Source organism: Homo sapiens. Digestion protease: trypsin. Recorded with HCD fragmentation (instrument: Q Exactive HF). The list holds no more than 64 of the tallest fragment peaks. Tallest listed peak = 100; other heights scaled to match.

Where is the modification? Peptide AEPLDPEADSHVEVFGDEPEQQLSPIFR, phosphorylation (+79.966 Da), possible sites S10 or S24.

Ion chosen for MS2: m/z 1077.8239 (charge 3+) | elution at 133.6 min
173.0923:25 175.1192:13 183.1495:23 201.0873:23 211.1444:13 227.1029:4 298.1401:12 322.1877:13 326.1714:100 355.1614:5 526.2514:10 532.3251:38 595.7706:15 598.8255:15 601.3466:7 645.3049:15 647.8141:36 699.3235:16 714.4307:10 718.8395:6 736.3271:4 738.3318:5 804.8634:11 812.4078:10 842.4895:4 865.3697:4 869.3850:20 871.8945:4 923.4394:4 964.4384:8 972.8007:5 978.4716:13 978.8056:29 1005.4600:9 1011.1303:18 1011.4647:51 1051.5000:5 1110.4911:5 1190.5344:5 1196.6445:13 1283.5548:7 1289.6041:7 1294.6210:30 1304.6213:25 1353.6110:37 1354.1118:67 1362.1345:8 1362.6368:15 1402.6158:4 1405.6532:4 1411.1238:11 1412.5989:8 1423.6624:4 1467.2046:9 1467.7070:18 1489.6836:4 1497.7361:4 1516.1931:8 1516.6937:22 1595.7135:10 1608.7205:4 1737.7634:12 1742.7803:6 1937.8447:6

The modification is assigned to S24: AEPLDPEADSHVEVFGDEPEQQLS(+79.97)PIFR. The ion evidence from y_10++ at 647.8141, y_5+ at 699.3235 and y_10+ at 1294.6210 matches a modified S24 and not a modification on S10.

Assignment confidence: 99%
Peaks accounted for:
326.1714,internal PLD
1354.1118,y_23++ M+1
1011.4647,y_26+++ M+1
532.3251,y_4+
1353.6110,y_23++
647.8141,y_10++
1294.6210,y_10+
173.0923,a_2+
1304.6213,y_23-H3PO4++
201.0873,b_2+
183.1495,internal PL-CO
1516.6937,y_26++ M+1
1467.7070,y_26-H3PO4++ M+1
1011.1303,y_26+++
699.3235,y_5+
1362.6368,y_24-H3PO4++ M+1
598.8255,y_10-H3PO4++
211.1444,internal PL
175.1192,y_1+
322.1877,y_2+
1196.6445,y_10-H3PO4+
298.1401,b_3+
1411.1238,y_24++
526.2514,b_5+
1595.7135,y_13+
812.4078,y_6+
714.4307,y_6-H3PO4+
1467.2046,y_26-H3PO4++
1516.1931,y_26++
1362.1345,y_24-H3PO4++
601.3466,y_5-H3PO4+
1742.7803,y_14+
1937.8447,b_18+
1051.5000,y_8-NH3+
355.1614,internal PEQ
923.4394,y_7-NH3+
1489.6836,b_14+
842.4895,y_7-H3PO4+
227.1029,internal EP
871.8945,y_14++
1402.6158,y_24-NH3++
1497.7361,y_13-H3PO4+
1423.6624,y_11+
1405.6532,y_11-H2O+